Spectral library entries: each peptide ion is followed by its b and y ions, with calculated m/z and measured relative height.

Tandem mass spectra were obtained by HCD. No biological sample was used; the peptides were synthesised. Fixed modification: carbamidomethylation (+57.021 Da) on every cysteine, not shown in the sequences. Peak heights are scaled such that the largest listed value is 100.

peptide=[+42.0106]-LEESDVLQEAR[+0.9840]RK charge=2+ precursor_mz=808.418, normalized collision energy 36
285.145 100.0 [b2]
901.521 92.0 [y7]
414.187 76.0 [b3]
788.437 66.0 [y6]
1202.649 39.0 [y10]
531.336 38.0 [y4]
660.379 33.0 [y5]
147.113 30.0 [y1]
1000.590 29.0 [y8]
1115.617 28.0 [y9]
616.246 21.0 [b5]
501.219 20.0 [b4]
715.314 16.0 [b6]
1331.691 8.0 [y11]
460.299 6.0 [y3]
500.799 5.0 [y8^2+]
601.828 5.0 [y10^2+]
451.264 4.0 [y7^2+]

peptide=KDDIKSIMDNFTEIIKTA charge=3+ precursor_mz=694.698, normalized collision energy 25
319.198 100.0 [y3]
882.448 97.5 [b15^2+]
191.103 95.0 [y2]
825.906 95.0 [b14^2+]
775.456 77.5 [y7]
769.364 57.5 [b13^2+]
654.319 47.5 [b11^2+]
946.495 45.0 [b16^2+]
523.763 42.5 [b9^2+]
674.408 42.5 [y6]
432.282 35.0 [y4]
977.496 35.0 [y17^2+]
545.366 30.0 [y5]
704.842 27.5 [b12^2+]
472.240 25.0 [b4]
580.784 17.5 [b10^2+]
359.156 15.0 [b3]
388.232 15.0 [y7^2+]
600.335 15.0 [b5]
922.524 12.5 [y8]
466.250 10.0 [b8^2+]
919.982 10.0 [y16^2+]
1036.567 10.0 [y9]
244.129 7.5 [b2]
400.729 7.5 [b7^2+]
641.821 7.5 [y11^2+]
800.451 7.5 [b7]
862.469 7.5 [y15^2+]
931.492 7.5 [b8]
1151.594 7.5 [y10]
344.187 5.0 [b6^2+]
1046.519 5.0 [b9]
1160.562 5.0 [b10]
461.766 2.5 [y8^2+]

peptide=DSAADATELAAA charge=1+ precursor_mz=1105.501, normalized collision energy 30
531.205 100.0 [b6]
761.295 90.6 [b8]
874.379 90.6 [b9]
460.167 87.5 [b5]
345.140 64.1 [b4]
274.103 62.5 [b3]
632.252 56.2 [b7]
945.416 45.3 [b10]

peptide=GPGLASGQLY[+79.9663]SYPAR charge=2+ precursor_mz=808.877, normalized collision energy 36
1221.530 100.0 [y10]
212.103 84.0 [b3]
1292.567 68.0 [y11]
1134.498 55.0 [y9]
343.209 48.0 [y3]
949.418 39.0 [y7]
155.081 35.0 [b2]
836.334 32.0 [y6]
175.119 25.0 [y1]
593.304 17.0 [y5]
506.272 15.0 [y4]
1274.545 15.0 [b12]
1462.673 13.0 [y13]
325.187 12.0 [b4]
396.224 4.0 [b5]
1405.651 4.0 [y12]
780.366 3.0 [y14^2+]

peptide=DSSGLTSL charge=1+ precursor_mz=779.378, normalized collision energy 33
347.120 100.0 [b4]
460.204 62.9 [b5]
203.066 38.9 [b2]
219.134 38.9 [y2]
561.251 38.9 [b6]
320.182 33.3 [y3]
132.102 9.3 [y1]
290.098 7.4 [b3]
648.284 7.4 [b7]
433.266 1.9 [y4]
577.319 1.9 [y6]

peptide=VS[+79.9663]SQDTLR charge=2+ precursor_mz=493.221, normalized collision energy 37
389.251 100.0 [y3]
504.278 89.0 [y4]
175.119 80.0 [y1]
632.336 44.0 [y5]
719.368 42.0 [y6]
288.203 19.0 [y2]
267.074 7.0 [b2]
886.367 6.0 [y7]